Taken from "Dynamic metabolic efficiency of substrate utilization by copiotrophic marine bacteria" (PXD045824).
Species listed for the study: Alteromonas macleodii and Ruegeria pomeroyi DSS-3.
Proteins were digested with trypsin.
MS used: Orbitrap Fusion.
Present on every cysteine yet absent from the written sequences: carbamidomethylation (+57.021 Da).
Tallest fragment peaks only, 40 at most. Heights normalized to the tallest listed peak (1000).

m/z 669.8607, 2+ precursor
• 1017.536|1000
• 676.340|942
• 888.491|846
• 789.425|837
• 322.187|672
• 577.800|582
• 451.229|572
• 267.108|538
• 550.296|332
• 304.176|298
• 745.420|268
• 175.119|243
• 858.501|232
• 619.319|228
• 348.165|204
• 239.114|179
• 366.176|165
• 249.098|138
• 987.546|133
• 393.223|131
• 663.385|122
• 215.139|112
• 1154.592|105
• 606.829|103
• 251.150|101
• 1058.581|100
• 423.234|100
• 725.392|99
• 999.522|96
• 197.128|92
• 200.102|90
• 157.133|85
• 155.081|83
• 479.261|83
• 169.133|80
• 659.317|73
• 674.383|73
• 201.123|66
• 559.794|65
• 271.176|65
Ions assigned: y(1) +R 175.119 | y(3) +FA 393.223 | y(5) +PE 619.319 | y(6) +G 676.340 | y(7) +L 789.425 | y(8) +V 888.491 | y(9) +E 1017.536 | y(10) +H 1154.592 | y(10)²⁺ 577.800 | b(3) +ALH 322.187 | b(4) +E 451.229 | b(5) +V 550.296 | b(6) +L 663.385 | y(6)-NH3 659.317 | y(9)-H2O 999.522 | b(3)-H2O 304.176 | a(2) 157.133 | a(4) 423.234 | internal GP 155.081 | internal HE-CO 239.114 | internal HE-H2O 249.098 | internal LH 251.150 | internal HE 267.108 | internal HEV-H2O 348.165 | internal HEV 366.176 | internal LHEV 479.261
Candidates:
  ALHEVLGPEFAR [confident]
Modified residues: none
Formula: C61H95N17O17
Monoisotopic mass: 1337.7092 Da
Precursor error: -1.7 ppm
Bonds covered: 8 of 11
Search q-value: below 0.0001
Source protein: Glutamine synthetase family protein (SPO1300, Q5LTW2)
Position in protein: 412-423
Neutral mass: 1337.707 Da
Order not shown by the fragments: A1-L2, P8-E9, F10-A11